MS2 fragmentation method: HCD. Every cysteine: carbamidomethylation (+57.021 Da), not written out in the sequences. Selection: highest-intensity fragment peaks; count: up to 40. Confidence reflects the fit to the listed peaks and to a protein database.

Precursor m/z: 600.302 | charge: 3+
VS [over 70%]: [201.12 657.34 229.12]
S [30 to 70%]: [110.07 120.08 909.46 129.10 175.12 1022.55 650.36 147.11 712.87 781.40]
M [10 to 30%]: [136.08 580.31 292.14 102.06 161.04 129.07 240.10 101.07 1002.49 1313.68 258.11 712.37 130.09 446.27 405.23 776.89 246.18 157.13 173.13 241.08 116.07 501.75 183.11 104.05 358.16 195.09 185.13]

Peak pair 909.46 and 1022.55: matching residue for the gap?
Observed 113.09, residue mass 113.08, matched to leucine or isoleucine (L/I).

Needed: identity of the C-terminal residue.
Arginine, i.e. R.

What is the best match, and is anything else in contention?
1. VEEQPGHLQMGFASIR: 0.99

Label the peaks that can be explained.
101.07 -> Q immonium, 102.06 -> E immonium, 104.05 -> M immonium, 110.07 -> H immonium, 120.08 -> F immonium, 175.12 -> y1, 195.09 -> internal GH, 201.12 -> a2, 229.12 -> b2, 240.10 -> internal EQ-H2O, 258.11 -> internal EQ, 292.14 -> internal PGH, 358.16 -> b3, 405.23 -> internal PGHL, 446.27 -> y4, 580.31 -> y10^2+, 650.36 -> y6, 657.34 -> y12^2+, 712.37 -> y13-H2O^2+, 712.87 -> y13-NH3^2+, 776.89 -> y14-H2O^2+, 781.40 -> y7, 909.46 -> y8, 1022.55 -> y9, 1313.68 -> y12

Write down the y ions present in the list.
y1, y4, y6, y7, y8, y9, y10 and y12.

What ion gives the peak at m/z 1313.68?
m/z 1313.68 = y12; the last 12 residues (PGHLQMGFASIR), charge 1+.